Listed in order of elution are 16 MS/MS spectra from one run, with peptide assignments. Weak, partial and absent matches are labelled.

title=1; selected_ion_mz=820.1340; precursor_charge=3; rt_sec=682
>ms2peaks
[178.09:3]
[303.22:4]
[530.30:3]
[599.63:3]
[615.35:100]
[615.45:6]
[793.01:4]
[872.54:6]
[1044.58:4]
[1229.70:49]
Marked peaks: none
Suggested sequence: not identified

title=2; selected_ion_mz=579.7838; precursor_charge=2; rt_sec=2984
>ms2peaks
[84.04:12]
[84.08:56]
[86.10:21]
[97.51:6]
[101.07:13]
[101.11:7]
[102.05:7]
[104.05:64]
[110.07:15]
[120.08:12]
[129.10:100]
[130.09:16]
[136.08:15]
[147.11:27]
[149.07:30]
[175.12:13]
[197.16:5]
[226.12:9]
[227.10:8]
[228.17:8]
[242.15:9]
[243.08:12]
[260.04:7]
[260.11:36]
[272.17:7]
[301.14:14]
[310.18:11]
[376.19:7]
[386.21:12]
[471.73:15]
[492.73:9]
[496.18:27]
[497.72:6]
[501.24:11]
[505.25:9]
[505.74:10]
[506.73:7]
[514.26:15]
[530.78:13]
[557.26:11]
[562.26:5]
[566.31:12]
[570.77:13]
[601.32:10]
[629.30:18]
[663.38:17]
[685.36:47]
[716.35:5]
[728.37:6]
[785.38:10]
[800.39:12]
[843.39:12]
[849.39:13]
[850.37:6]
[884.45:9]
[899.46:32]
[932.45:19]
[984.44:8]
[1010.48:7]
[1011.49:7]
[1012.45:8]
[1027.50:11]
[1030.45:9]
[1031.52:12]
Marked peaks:
147.11	y1
310.18	y2
663.38	y5
800.39	y6
899.46	y7
1027.50	y8
514.26	y8++
260.11	b2
496.18	b4
849.39	b7
1012.45	b8
506.73	b8++
129.10	y1-H2O
130.09	y1-NH3
1010.48	y8-NH3
505.25	y8-H2O++
505.74	y8-NH3++
243.08	b2-NH3
497.72	b8-H2O++
570.77	prec-H2O++
84.04	immonium Q-NH3
84.08	immonium K-NH3
101.07	immonium Q
101.11	immonium K
104.05	immonium M
136.08	immonium Y
1011.49	y8-NH3 iso1
Suggested sequence: MQVDPQKYK with a sodium ion in place of a proton (+21.982 Da) (unlocalised) (fairly confident, 90%)

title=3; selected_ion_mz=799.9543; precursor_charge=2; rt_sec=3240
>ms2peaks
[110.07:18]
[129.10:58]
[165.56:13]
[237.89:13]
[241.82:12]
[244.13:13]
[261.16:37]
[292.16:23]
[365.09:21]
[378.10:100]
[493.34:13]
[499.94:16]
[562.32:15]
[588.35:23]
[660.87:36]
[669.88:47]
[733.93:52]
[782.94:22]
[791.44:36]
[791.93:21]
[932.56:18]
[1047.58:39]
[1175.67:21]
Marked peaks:
1047.58	y8
1175.67	y9
588.35	y9++
669.88	y10++
261.16	b2
791.44	prec-NH3++
Suggested sequence: LFYKQQKFN[+0.9840]LLR (doubtful, 35%) or LFYKQ[+0.9840]QKFNLLR (doubtful, 15%) or LFYKQQ[+0.9840]KFNLLR (doubtful, 10%)
The fragments leave the site open.

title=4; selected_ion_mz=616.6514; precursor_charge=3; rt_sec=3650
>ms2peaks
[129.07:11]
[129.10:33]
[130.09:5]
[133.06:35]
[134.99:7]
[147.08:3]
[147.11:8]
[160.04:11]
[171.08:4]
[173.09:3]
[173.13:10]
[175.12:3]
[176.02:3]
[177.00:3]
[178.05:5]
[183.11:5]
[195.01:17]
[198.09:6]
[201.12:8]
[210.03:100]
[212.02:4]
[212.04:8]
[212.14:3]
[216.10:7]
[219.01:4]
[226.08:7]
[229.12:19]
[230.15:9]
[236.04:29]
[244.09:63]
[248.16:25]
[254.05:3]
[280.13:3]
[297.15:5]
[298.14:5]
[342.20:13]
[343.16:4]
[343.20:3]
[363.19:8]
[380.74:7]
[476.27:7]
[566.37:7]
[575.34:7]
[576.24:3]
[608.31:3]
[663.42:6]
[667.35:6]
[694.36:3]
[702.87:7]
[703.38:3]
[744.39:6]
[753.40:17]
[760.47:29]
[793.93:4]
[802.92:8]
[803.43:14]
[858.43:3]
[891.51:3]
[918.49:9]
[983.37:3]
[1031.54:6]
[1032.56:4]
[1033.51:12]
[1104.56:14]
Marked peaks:
147.11	y1
248.16	y2
363.19	y3
476.27	y4
575.34	y5
918.49	y9
1033.51	y10
1104.56	y11
667.35	y13++
702.87	y14++
753.40	y15++
802.92	y16++
244.09	b2
343.16	b3
744.39	b7
129.10	y1-H2O
130.09	y1-NH3
230.15	y2-H2O
173.09	y3-H2O++
343.20	y6-H2O++
608.31	y12-NH3++
694.36	y14-NH3++
793.93	y16-H2O++
858.43	y17-NH3++
226.08	b2-H2O
216.10	a2
803.43	y16++ iso1
Suggested sequence: N[+0.9840]QVTATKADGGTQVIDTK (leaning, 80%) or NQ[+0.9840]VTATKADGGTQVIDTK (doubtful, 15%)
The fragments leave the site open.

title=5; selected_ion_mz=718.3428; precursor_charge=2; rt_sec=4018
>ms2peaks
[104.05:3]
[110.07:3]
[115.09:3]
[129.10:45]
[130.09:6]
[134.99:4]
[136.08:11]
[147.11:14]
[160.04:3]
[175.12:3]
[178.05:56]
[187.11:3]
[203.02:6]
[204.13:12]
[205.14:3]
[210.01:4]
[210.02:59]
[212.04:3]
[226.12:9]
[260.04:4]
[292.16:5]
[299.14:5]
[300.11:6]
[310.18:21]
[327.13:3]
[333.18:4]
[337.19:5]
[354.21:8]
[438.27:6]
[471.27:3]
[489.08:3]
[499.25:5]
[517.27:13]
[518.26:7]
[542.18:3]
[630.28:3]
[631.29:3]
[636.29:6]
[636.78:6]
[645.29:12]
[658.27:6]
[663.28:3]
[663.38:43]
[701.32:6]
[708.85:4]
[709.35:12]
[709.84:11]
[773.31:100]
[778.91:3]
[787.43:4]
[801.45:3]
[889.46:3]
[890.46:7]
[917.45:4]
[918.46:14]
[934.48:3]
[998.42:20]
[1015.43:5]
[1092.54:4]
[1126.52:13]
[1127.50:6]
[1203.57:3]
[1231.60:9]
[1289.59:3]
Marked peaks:
147.11	y1
310.18	y2
438.27	y3
663.38	y5
300.11	b2
658.27	b5
773.31	b6
998.42	b8
1126.52	b9
1289.59	b10
645.29	b10++
129.10	y1-H2O
130.09	y1-NH3
292.16	y2-H2O
542.18	b4-NH3
636.29	b10-H2O++
636.78	b10-NH3++
709.35	prec-H2O++
709.84	prec-NH3++
226.12	PQ internal
354.21	PQK internal
104.05	immonium M
136.08	immonium Y
Suggested sequence: C[+39.9949]RMQVDPQKYK (leaning, 75%)

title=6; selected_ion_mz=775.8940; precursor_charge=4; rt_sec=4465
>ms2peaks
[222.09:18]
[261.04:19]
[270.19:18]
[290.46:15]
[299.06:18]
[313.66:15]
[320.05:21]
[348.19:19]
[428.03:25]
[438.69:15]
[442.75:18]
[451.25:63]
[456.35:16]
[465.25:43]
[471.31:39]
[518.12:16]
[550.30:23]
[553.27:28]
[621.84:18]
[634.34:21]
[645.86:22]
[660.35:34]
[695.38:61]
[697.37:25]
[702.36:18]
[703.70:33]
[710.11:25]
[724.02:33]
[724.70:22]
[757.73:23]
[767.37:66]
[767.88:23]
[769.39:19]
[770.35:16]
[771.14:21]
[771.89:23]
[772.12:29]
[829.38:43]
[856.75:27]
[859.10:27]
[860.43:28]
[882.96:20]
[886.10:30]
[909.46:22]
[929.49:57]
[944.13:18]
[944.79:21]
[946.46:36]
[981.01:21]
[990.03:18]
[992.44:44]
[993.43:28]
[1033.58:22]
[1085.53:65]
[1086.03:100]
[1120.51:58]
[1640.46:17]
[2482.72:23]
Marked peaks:
553.27	y4
829.38	y6
992.44	y7
1120.51	y8
1085.53	y19++
724.02	y19+++
270.19	b2
695.38	b6
348.19	b6++
929.49	b8
465.25	b8++
990.03	b19++
660.35	b19+++
946.46	b25+++
550.30	b5-NH3
981.01	b19-H2O++
771.14	prec-NH3++++
1086.03	y19++ iso1
Suggested sequence: LRPEAQPHPSAGPKPAESKQYFEQYSR at M+2 (fairly confident, 90%)

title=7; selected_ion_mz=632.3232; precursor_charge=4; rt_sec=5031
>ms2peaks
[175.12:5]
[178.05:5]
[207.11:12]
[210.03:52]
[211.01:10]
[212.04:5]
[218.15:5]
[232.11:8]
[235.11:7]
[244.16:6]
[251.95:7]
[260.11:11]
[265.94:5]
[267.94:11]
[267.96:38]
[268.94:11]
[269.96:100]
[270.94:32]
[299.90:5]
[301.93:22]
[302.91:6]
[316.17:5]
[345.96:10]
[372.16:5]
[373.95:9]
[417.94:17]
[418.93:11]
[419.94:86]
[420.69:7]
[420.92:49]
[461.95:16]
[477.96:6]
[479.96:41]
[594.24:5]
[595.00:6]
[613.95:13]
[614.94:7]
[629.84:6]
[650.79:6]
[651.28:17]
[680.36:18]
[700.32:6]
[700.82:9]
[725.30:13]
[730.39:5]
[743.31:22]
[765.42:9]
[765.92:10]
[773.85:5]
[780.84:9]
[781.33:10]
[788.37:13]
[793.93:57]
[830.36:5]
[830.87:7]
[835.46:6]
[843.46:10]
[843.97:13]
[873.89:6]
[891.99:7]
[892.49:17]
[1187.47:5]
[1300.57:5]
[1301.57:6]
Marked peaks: none
Suggested sequence: unknown

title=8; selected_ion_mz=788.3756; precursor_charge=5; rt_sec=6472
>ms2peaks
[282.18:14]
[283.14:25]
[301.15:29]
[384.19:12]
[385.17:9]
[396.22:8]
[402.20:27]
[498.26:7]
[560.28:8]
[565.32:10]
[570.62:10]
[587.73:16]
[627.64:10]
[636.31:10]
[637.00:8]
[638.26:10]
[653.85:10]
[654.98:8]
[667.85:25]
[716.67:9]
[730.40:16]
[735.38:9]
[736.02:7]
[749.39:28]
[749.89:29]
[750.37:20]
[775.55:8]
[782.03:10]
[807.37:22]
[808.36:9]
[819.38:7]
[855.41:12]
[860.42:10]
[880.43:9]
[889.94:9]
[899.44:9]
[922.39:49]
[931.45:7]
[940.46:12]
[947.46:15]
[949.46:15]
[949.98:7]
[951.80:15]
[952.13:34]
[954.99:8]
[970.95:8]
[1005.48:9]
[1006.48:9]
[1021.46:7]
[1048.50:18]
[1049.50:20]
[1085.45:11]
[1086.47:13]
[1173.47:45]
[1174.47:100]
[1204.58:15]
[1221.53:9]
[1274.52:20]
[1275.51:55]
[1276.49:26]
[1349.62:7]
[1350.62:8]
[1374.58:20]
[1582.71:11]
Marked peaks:
636.31	y5
807.37	y7
922.39	y8
1085.45	y9
1582.71	y14
730.40	b6
667.85	b12++
749.39	b13++
855.41	b15++
570.62	b15+++
949.46	b17++
951.80	b27+++
565.32	b5-H2O
889.94	b16-H2O++
940.46	b17-H2O++
282.18	PLA internal
301.15	DGK internal
498.26	PLATD internal
749.89	b13++ iso1
952.13	b27+++ iso1
Suggested sequence: LGFKHFPEAGIHYPDSTTGDGKPLATDYN[+0.9840]GNC[+57.0215]SLEK (fairly confident, 85%)

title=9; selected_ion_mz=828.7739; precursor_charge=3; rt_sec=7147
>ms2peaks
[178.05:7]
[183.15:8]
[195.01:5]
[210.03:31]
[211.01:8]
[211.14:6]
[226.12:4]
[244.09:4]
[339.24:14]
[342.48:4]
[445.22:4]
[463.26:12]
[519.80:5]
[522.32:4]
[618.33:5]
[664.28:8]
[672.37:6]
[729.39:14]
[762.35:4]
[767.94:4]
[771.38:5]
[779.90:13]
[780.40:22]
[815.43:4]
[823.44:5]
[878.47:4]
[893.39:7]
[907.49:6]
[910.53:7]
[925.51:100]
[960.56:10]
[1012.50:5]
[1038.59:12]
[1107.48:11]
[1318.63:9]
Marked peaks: none
Suggested sequence: no reliable match

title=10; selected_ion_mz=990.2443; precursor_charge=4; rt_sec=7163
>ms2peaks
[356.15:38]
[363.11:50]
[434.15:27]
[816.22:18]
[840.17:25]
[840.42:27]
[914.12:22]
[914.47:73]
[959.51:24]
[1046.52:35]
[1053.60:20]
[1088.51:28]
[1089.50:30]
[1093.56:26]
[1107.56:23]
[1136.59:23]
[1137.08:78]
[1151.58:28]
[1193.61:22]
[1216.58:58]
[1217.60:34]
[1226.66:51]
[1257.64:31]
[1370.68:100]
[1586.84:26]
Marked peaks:
959.51	y9
1226.66	y12
1586.84	y16
1136.59	y22++
1257.64	y24++
1370.68	y26++
914.12	y26+++
363.11	b3
434.15	b4
1088.51	b11
1216.58	b12
356.15	PEE internal
914.47	y26+++ iso1
Suggested sequence: C[+57.0215]MAAALKDAGVQPEEISYINAHATSTPLGDAAENKAIK at M+2 (tentative, 50%) or C[+57.0215]MAAALKDAGVQPEEISYIN[+0.9840]AHATSTPLGDAAENKAIK at M+1 (doubtful, 10%)
The 1 Da shift has two readings: isotope or deamidation.

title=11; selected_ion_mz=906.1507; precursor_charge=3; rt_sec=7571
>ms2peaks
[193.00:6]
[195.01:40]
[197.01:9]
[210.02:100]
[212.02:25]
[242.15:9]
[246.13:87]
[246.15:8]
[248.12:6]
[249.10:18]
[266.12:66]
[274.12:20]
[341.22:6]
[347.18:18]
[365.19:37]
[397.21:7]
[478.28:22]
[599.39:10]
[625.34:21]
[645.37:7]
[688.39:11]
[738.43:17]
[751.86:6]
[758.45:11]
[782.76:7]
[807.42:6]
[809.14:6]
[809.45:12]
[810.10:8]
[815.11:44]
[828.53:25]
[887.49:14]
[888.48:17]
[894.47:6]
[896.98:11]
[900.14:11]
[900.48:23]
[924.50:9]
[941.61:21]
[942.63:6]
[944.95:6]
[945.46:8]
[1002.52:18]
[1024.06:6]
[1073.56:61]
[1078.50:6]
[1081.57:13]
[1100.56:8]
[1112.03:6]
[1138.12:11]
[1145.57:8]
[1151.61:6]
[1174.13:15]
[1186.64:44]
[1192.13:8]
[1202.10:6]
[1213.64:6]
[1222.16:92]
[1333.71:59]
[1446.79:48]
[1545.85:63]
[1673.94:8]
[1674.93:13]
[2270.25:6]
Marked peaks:
828.53	y7
941.61	y8
599.39	y10++
1024.06	y18++
1081.57	y19++
1138.12	y20++
782.76	y21+++
1222.16	y22++
815.11	y22+++
274.12	b2
944.95	b17++
1446.79	y12-NH3
1213.64	y22-NH3++
246.13	a2
900.14	prec-H2O+++
900.48	prec-NH3+++
397.21	PALD internal
Suggested sequence: C[+57.0215]IPALDSLTPANEDQKIGIEIIKR with a sodium ion in place of a proton (+21.982 Da); the site is not settled (tentative, 40%)

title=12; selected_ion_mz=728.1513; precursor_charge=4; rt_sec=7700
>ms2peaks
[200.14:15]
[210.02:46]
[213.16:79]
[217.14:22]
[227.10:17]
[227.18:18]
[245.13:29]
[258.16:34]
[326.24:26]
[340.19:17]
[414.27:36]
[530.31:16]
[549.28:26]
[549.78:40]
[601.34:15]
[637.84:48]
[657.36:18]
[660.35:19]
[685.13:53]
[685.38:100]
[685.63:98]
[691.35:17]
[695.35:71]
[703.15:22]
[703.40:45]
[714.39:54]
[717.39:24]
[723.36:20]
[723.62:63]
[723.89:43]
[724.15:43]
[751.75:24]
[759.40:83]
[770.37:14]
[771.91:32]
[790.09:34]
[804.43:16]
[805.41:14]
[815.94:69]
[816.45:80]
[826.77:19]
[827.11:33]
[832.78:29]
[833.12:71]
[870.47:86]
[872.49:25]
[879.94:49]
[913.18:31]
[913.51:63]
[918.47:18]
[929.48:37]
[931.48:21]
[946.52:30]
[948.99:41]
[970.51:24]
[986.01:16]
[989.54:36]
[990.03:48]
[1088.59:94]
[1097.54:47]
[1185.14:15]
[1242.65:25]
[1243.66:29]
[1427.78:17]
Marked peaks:
1088.59	y9
601.34	y10++
1427.78	y12
714.39	y12++
771.91	y13++
879.94	y15++
929.48	y16++
986.01	y17++
Suggested sequence: ARDPGARVLIVSEDPELPYMRPPLSK at M+3 (fairly confident, 90%)

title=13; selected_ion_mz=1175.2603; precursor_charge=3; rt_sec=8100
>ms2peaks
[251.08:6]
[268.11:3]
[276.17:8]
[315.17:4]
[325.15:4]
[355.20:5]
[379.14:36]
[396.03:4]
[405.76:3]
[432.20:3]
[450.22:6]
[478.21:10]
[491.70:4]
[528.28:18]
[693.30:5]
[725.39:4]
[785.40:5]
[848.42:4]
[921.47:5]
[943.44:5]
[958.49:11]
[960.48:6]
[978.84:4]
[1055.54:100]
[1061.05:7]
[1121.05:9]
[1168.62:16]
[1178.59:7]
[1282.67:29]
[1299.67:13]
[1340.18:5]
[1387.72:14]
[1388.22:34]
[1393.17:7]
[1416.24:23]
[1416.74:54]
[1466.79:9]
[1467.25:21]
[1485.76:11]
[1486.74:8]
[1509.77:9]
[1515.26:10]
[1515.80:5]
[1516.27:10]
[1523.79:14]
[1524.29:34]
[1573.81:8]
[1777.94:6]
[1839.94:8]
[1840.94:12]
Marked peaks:
276.17	y2
958.49	y9
1055.54	y10
528.28	y10++
1168.62	y11
1299.67	y12
1485.76	y13
1839.94	y16
1121.05	y20++
1282.67	y23++
1387.72	y25++
1416.24	y26++
1523.79	y28++
251.08	b2
379.14	b3
478.21	b4
693.30	b6
1178.59	b21++
1515.26	y28-NH3++
943.44	b9-NH3
450.22	a4
315.17	VNT internal
355.20	PEK internal
785.40	PEKWML internal
1388.22	y25++ iso1
1416.74	y26++ iso1
1524.29	y28++ iso1
1840.94	y16 iso1
Suggested sequence: FCQVNTGPLPLLGQSEPEKWMLPPQGAISETR (fairly confident, 90%)

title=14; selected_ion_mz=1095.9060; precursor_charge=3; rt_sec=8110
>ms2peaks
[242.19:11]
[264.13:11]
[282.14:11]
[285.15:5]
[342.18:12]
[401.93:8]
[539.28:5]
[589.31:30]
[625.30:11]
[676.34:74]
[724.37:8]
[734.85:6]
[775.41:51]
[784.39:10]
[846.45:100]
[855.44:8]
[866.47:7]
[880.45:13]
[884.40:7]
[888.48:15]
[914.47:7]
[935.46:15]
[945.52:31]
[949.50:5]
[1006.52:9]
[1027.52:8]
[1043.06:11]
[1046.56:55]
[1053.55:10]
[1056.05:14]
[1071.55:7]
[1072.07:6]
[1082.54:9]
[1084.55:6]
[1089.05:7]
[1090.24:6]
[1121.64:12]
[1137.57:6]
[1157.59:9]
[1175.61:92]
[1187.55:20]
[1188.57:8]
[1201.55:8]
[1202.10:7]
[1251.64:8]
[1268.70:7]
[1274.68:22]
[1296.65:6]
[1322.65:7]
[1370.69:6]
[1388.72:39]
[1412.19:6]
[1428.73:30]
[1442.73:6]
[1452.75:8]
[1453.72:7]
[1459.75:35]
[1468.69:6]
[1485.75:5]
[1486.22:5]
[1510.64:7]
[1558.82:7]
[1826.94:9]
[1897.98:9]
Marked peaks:
589.31	y5
676.34	y6
775.41	y7
846.45	y8
945.52	y9
1046.56	y10
1175.61	y11
1274.68	y12
1388.72	y13
1459.75	y14
1558.82	y15
242.19	b2
866.47	b8
1121.64	b11
1268.70	b12
1428.73	b14
1826.94	b18
1897.98	b19
1006.52	b20++
1056.05	b21++
1157.59	y11-H2O
1370.69	y13-H2O
1442.73	y14-NH3
1202.10	y24-NH3++
855.44	b17-H2O++
285.15	VAN internal
342.18	PPF internal
539.28	PADVGV internal
625.30	PPFPAD internal
Suggested sequence: LKPPFPADVGVFGCPTTVANVETVAVSPTICR (confident, 99%)

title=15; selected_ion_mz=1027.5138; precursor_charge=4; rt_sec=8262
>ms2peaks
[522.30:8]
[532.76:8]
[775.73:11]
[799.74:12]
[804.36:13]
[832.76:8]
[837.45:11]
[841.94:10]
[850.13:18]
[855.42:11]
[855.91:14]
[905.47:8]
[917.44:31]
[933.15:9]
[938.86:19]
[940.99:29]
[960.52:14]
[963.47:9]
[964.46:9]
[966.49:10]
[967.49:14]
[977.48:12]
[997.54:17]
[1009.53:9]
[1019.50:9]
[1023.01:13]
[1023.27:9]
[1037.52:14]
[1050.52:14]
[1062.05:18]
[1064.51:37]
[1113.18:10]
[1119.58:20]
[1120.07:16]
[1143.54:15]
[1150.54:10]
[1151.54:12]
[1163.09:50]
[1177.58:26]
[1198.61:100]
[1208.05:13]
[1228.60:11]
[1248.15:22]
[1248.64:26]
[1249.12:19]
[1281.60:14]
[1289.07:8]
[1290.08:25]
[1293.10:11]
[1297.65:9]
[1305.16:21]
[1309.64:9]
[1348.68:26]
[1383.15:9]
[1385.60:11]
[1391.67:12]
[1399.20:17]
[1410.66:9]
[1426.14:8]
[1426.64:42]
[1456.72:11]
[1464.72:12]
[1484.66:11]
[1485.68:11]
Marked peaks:
963.47	y8
905.47	y15++
940.99	y16++
997.54	y17++
1062.05	y18++
1119.58	y19++
1163.09	y20++
775.73	y20+++
1198.61	y21++
1248.15	y22++
1305.16	y23++
1348.68	y24++
1399.20	y25++
933.15	y25+++
1464.72	y26++
1297.65	y34+++
804.36	b7
917.44	b8
1064.51	b9
532.76	b9++
1177.58	b10
855.42	b15++
1391.67	b12-H2O
855.91	b15++ iso1
Suggested sequence: TIDC[+57.0215]KDAIFIMTSNVASDEIAQHALQLRQEALEMSR at M+2 (fairly confident, 90%)

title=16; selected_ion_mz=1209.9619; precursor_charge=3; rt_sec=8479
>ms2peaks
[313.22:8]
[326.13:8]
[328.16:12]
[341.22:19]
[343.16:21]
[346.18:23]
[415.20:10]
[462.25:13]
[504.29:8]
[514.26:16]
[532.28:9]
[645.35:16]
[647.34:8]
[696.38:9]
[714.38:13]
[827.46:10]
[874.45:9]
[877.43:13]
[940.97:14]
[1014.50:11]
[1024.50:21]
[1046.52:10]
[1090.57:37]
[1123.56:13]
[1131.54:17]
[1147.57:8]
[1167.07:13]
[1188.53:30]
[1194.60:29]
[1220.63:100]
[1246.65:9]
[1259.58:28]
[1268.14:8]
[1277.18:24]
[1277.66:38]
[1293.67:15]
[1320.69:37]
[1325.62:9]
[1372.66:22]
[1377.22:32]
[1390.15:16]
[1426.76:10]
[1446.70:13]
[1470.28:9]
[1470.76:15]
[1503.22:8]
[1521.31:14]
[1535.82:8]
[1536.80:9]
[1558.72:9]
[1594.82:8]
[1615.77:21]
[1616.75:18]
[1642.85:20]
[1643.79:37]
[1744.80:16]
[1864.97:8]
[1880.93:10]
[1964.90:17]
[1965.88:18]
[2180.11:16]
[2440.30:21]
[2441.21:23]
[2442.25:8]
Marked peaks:
462.25	y4
647.34	y6
877.43	y8
1024.50	y9
1123.56	y10
1194.60	y11
1293.67	y12
1535.82	y14
1864.97	y17
2180.11	y20
1090.57	y20++
1220.63	y22++
1277.18	y23++
1320.69	y24++
1377.22	y25++
1426.76	y26++
1470.28	y27++
1642.85	y30++
343.16	b3
874.45	b8
1268.14	y23-H2O++
326.13	b3-NH3
328.16	PFT-H2O internal
346.18	PFT internal
532.28	PFTSV internal
Suggested sequence: NVEPFTSVLSLPYPFASEINKVAVFTENASEVK at M+1 (confident, 99%)

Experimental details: Species in the dataset: Homo sapiens and Mus musculus. Digestion was done with trypsin. For these measurements the instrument was Q Exactive.